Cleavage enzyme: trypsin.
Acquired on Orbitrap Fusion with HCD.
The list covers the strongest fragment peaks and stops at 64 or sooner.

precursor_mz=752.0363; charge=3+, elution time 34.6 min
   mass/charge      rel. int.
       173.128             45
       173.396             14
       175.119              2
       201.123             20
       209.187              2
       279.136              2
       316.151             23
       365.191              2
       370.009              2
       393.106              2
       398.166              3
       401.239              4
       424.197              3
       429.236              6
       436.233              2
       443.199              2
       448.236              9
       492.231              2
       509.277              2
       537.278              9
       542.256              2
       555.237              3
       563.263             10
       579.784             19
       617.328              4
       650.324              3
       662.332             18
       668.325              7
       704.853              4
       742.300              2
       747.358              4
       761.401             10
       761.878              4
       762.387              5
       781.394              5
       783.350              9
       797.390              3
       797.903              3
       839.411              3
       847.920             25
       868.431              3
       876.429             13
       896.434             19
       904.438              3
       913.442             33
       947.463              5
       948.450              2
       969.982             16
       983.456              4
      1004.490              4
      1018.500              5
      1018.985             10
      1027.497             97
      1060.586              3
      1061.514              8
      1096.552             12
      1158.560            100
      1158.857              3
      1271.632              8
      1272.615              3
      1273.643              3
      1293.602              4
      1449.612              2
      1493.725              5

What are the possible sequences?
1. TVDLMTANHLPGGADVVDLC[Carbamidomethyl]R (confidence 99%)

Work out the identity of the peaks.
173.128 = a2 | 175.119 = y1 | 201.123 = b2 | 316.151 = b3 | 365.191 = int(NHL) | 398.166 = int(PGGAD) | 401.239 = a4 | 424.197 = int(TANH) | 429.236 = b4 | 436.233 = int(ANHL) | 448.236 = y3 | 492.231 = b9^2 | 563.263 = y4 | 579.784 = y11^2 | 662.332 = y5 | 704.853 = y13^2 | 747.358 = b15^2 | 761.401 = y6 | 761.878 = y14^2 | 762.387 = y14^2 M+1 | 797.390 = y15^2 | 839.411 = y16-17^2 | 847.920 = y16^2 | 876.429 = y7 | 904.438 = y17-18^2 | 913.442 = y17^2 | 947.463 = y8 | 969.982 = y18^2 | 983.456 = b9 | 1004.490 = y9 | 1018.500 = y19-18^2 | 1018.985 = y19-17^2 | 1027.497 = y19^2 | 1061.514 = y10 | 1096.552 = b10 | 1158.560 = y11 | 1271.632 = y12 | 1493.725 = b15